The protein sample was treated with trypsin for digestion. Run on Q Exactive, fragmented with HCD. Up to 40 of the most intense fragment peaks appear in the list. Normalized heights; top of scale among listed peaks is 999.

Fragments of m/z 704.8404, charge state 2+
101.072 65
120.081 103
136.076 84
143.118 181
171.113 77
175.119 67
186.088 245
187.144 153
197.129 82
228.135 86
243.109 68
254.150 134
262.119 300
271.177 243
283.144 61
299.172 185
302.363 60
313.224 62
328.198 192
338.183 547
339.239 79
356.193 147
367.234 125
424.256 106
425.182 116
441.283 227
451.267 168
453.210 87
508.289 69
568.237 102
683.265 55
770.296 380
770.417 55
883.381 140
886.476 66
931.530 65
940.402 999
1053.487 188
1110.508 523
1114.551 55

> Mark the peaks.
y1 at 175.119, y2 at 338.183, y3 at 453.210, y4 at 568.237, y5 at 683.265, y6 at 770.296, y7 at 883.381, y8 at 940.402, y9 at 1053.487, y10 at 1110.508, b3 at 186.088, b4 at 299.172, b5 at 356.193, b6-H2O at 451.267, b7-H2O at 508.289, a2 at 101.072, a4 at 271.177, a5 at 328.198, int(GL-CO) at 143.118, int(GL) at 171.113, int(GLG) at 228.135, immonium Y at 136.076

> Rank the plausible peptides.
* GAGLGIGISDDDYR | 99%

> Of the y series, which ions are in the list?
y1, y2, y3, y4, y5, y6, y7, y8, y9 and y10.